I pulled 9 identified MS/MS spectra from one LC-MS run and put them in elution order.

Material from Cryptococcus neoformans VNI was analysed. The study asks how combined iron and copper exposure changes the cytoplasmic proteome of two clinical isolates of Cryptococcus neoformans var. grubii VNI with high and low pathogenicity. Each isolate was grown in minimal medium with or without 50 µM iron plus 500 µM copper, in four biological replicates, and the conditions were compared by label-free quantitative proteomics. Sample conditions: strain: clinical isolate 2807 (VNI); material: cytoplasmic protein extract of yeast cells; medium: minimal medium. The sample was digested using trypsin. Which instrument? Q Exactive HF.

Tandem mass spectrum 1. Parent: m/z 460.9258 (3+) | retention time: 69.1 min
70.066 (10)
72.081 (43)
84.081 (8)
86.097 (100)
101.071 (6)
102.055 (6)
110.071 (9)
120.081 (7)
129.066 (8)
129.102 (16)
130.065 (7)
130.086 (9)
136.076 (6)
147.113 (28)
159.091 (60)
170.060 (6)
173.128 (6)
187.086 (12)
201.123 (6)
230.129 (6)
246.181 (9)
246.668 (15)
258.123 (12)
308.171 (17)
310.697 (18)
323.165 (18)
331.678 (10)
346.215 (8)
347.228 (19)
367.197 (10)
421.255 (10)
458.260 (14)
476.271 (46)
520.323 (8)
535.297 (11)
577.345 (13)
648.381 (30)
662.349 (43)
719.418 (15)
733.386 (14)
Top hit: LGHLVGAAWETVK
Confidence: 0.99
Mods: none; Theoretical neutral mass: 1379.7561 Da; Mass error: -0.4 ppm; Species: Cryptococcus neoformans
Ion assignments: [(86.10, "Imm-L/I"), (159.09, "Imm-W"), (476.27, "y4+"), (662.35, "y5+"), (72.08, "Imm-V"), (648.38, "b7+"), (147.11, "y1+"), (347.23, "y3+"), (323.17, "y5-NH3++"), (308.17, "b3+"), (129.10, "y1-H2O+"), (719.42, "b8+"), (458.26, "y4-H2O+"), (733.39, "y6+"), (577.35, "b6+"), (258.12, "internal-AW"), (331.68, "y5++"), (421.26, "b4+"), (367.20, "y6++"), (130.09, "y1-NH3+"), (246.18, "y2+"), (110.07, "Imm-H"), (520.32, "b5+"), (84.08, "Imm-K-NH3"), (129.07, "internal-GA"), (201.12, "internal-TV"), (101.07, "internal-GA-CO"), (230.13, "y4-NH3++"), (173.13, "internal-TV-CO"), (102.06, "Imm-E")]

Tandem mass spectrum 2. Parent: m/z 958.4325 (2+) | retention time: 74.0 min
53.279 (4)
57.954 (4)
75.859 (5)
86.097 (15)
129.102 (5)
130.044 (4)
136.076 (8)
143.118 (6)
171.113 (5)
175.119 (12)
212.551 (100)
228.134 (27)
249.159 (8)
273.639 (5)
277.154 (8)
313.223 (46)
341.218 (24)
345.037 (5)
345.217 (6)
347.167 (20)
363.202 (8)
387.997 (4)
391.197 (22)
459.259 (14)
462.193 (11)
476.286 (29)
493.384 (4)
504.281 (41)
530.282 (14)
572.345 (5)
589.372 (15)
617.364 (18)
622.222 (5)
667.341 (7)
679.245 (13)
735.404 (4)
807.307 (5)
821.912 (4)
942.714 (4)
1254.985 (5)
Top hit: LGGIYLYSNQQGC[Carbamidomethyl]DGDR
Confidence: 0.99
Mods: carbamidomethylation on C13; Theoretical neutral mass: 1914.8530 Da; Mass error: -1.3 ppm; Species: Cryptococcus neoformans
Ion assignments: [(313.22, "a4+"), (504.28, "b5+"), (476.29, "a5+"), (228.13, "b3+"), (341.22, "b4+"), (391.20, "internal-GGIY"), (347.17, "y3+"), (617.36, "b6+"), (589.37, "a6+"), (86.10, "Imm-L/I"), (679.25, "y6+"), (175.12, "y1+"), (462.19, "y4+"), (136.08, "Imm-Y"), (143.12, "a2+"), (171.11, "b2+"), (807.31, "y7+"), (622.22, "y5+")]

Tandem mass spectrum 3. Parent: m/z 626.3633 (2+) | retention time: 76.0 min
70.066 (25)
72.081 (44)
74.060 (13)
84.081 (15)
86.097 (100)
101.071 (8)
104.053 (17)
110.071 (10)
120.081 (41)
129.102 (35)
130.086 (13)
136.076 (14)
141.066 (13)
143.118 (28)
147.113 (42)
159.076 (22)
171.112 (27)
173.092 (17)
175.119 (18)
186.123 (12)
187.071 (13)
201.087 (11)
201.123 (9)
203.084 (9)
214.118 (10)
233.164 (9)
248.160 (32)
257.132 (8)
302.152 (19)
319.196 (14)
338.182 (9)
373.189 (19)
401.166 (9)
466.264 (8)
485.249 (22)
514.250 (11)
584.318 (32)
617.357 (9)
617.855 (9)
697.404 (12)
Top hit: RLFQQLFATK
Confidence: 0.90
Mods: none; Theoretical neutral mass: 1250.7135 Da; Mass error: -1.2 ppm; Species: Cryptococcus neoformans
Ion assignments: [(86.10, "Imm-L/I"), (147.11, "y1+"), (120.08, "Imm-F"), (129.10, "y1-H2O+"), (248.16, "y2+"), (84.08, "Imm-K-NH3"), (319.20, "y3+"), (130.09, "y1-NH3+"), (74.06, "Imm-T"), (617.86, "precursor-NH3++"), (617.36, "precursor-H2O++"), (466.26, "y4+"), (101.07, "Imm-Q")]

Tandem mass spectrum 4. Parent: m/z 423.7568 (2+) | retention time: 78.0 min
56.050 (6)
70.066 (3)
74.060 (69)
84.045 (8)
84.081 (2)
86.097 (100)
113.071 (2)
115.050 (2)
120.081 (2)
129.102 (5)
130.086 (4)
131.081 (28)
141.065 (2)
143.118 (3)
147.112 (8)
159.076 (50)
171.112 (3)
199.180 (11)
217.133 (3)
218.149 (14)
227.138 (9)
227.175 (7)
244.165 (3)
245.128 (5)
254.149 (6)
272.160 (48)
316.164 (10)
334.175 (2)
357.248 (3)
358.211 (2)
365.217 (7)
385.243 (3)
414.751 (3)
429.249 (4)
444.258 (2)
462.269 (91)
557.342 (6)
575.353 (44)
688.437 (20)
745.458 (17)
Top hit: TGLLPFAK
Confidence: 0.99
Mods: none; Theoretical neutral mass: 845.5011 Da; Mass error: -2.4 ppm; Species: Cryptococcus neoformans
Ion assignments: [(86.10, "Imm-L/I"), (462.27, "y4+"), (74.06, "a1+"), (159.08, "b2+"), (272.16, "b3+"), (575.35, "y5+"), (131.08, "a2+"), (688.44, "y6+"), (745.46, "y7+"), (218.15, "y2+"), (199.18, "internal-LL-CO"), (316.16, "internal-PFA"), (147.11, "y1+"), (227.18, "internal-LL"), (365.22, "y3+"), (254.15, "b3-H2O+"), (245.13, "internal-PF"), (129.10, "y1-H2O+"), (130.09, "y1-NH3+"), (429.25, "internal-LPFA"), (357.25, "a4+"), (143.12, "internal-GL-CO"), (385.24, "b4+"), (217.13, "internal-PF-CO"), (70.07, "Imm-P"), (171.11, "internal-GL"), (414.75, "precursor-H2O++"), (244.17, "a3+"), (84.08, "Imm-K-NH3"), (444.26, "y4-H2O+"), (120.08, "Imm-F"), (358.21, "internal-LPF"), (141.07, "b2-H2O+")]

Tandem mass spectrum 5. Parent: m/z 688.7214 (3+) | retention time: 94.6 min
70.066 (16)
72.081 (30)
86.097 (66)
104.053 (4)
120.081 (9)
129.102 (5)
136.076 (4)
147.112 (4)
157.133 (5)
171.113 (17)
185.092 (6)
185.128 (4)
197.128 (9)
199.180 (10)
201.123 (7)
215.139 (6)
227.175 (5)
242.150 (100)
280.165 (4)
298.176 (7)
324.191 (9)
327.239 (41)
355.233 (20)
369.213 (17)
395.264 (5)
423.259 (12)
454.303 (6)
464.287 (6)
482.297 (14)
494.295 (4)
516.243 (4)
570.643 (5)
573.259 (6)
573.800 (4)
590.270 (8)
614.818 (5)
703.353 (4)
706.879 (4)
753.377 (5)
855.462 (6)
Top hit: LGALPSLALPTDYPRPSPAK
Confidence: 0.90
Mods: none; Theoretical neutral mass: 2063.1415 Da; Mass error: +0.4 ppm; Species: Cryptococcus neoformans
Ion assignments: [(242.15, "b3+"), (86.10, "Imm-L/I"), (327.24, "a4+"), (355.23, "b4+"), (171.11, "b2+"), (369.21, "internal-ALPS"), (70.07, "Imm-P"), (482.30, "internal-PSLAL"), (201.12, "y2-NH3+"), (298.18, "y3-NH3+"), (185.09, "internal-PS"), (855.46, "y16++"), (395.26, "internal-LALP"), (614.82, "y11++"), (157.13, "internal-AL-CO"), (129.10, "y1-H2O+"), (147.11, "y1+"), (136.08, "Imm-Y"), (706.88, "y13++"), (185.13, "internal-AL")]

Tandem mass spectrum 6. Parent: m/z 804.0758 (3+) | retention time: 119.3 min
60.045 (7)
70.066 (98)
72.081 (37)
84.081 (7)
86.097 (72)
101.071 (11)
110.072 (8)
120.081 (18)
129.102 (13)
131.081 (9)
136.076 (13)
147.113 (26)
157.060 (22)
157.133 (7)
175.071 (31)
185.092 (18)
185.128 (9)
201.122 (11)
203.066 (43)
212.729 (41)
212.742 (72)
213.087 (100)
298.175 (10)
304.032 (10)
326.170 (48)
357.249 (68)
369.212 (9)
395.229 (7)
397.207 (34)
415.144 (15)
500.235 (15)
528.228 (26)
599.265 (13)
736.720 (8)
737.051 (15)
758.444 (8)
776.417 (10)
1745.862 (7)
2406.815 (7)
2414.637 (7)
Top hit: SDPDIAFALLEEHVDSQSVPLK
Confidence: 0.90
Mods: none; Theoretical neutral mass: 2409.2064 Da; Mass error: -0.3 ppm; Species: Cryptococcus neoformans
Ion assignments: [(213.09, "internal-DP"), (70.07, "Imm-P"), (86.10, "Imm-L/I"), (357.25, "y3+"), (326.17, "internal-PDI"), (203.07, "b2+"), (72.08, "Imm-V"), (397.21, "internal-PDIA"), (175.07, "a2+"), (147.11, "y1+"), (528.23, "b5+"), (120.08, "Imm-F"), (185.09, "internal-DP-CO"), (500.24, "a5+"), (415.14, "b4+"), (737.05, "y20+++ M+1"), (599.27, "b6+"), (129.10, "y1-H2O+"), (101.07, "Imm-Q"), (185.13, "internal-IA"), (736.72, "y20+++"), (110.07, "Imm-H"), (758.44, "y7+"), (84.08, "Imm-K-NH3"), (157.13, "internal-IA-CO"), (60.05, "a1+")]

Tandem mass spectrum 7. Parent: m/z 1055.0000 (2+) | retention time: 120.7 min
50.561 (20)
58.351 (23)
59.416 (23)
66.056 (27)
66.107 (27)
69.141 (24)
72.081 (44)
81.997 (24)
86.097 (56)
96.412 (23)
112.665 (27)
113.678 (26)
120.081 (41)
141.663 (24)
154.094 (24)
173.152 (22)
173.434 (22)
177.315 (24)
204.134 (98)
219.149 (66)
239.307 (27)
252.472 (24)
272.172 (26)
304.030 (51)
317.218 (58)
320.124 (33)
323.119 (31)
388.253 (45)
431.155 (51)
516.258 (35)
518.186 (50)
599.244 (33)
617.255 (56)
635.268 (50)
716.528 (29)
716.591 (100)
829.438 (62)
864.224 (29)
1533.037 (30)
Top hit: EFGDSVGSWPAFPDSAAALGK
Confidence: 0.90
Mods: none; Theoretical neutral mass: 2107.9851 Da; Mass error: +0.2 ppm; Species: Cryptococcus neoformans
Ion assignments: [(204.13, "y2+"), (829.44, "y9+"), (317.22, "y3+"), (86.10, "Imm-L/I"), (617.26, "b6-H2O+"), (431.16, "b4-H2O+"), (635.27, "b6+"), (518.19, "b5-H2O+"), (388.25, "y4+"), (72.08, "Imm-V"), (120.08, "Imm-F"), (320.12, "internal-FGD")]

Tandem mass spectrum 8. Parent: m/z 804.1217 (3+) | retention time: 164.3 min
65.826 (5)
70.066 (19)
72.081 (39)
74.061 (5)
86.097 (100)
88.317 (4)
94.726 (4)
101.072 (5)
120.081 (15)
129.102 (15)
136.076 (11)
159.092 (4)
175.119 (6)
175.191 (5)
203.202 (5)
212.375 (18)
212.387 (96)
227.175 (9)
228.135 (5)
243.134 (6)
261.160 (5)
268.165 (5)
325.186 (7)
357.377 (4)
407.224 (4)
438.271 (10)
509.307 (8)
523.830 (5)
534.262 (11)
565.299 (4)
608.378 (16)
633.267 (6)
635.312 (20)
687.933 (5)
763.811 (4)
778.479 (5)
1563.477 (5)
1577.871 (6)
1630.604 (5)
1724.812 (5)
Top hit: NPILAVGLPIGLGVASGFVTGQSSR
Confidence: 0.90
Mods: none; Theoretical neutral mass: 2409.3380 Da; Mass error: +2.2 ppm; Species: Cryptococcus neoformans
Ion assignments: [(86.10, "Imm-L/I"), (72.08, "Imm-V"), (635.31, "y6+"), (70.07, "Imm-P"), (608.38, "b6+"), (120.08, "Imm-F"), (534.26, "y5+"), (438.27, "b4+"), (227.18, "internal-IL"), (509.31, "b5+"), (325.19, "b3+"), (175.12, "y1+"), (228.14, "internal-AVG"), (74.06, "Imm-T"), (778.48, "b8+"), (101.07, "Imm-Q"), (268.17, "internal-GLP")]

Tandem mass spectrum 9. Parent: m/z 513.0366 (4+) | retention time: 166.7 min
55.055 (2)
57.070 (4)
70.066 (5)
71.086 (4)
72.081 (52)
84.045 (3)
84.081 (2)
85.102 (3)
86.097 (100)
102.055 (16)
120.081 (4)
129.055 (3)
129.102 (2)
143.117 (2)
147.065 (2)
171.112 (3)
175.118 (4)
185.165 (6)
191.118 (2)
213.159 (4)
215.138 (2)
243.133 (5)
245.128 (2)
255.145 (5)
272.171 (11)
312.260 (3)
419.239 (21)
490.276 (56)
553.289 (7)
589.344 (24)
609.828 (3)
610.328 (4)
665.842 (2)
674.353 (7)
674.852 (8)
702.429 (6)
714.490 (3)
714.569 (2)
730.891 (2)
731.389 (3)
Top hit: KNHNGPLSSGLLELVAFPR
Confidence: 0.90
Mods: none; Theoretical neutral mass: 2048.1167 Da; Mass error: +0.3 ppm; Species: Cryptococcus neoformans
Ion assignments: [(86.10, "Imm-L/I"), (490.28, "y4+"), (72.08, "Imm-V"), (589.34, "y5+"), (419.24, "y3+"), (102.06, "Imm-E"), (272.17, "y2+"), (674.85, "b13++ M+1"), (553.29, "b11++"), (674.35, "b13++"), (702.43, "y6+"), (185.17, "internal-LV-CO"), (255.15, "y2-NH3+"), (243.13, "internal-LE"), (70.07, "Imm-P"), (120.08, "Imm-F"), (213.16, "internal-LV"), (175.12, "y1+"), (84.05, "Imm-E-H2O"), (171.11, "internal-GL"), (609.83, "b12++"), (143.12, "internal-GL-CO"), (245.13, "internal-FP"), (215.14, "internal-LE-CO"), (665.84, "b13-NH3++"), (730.89, "b14++"), (84.08, "Imm-K-NH3")]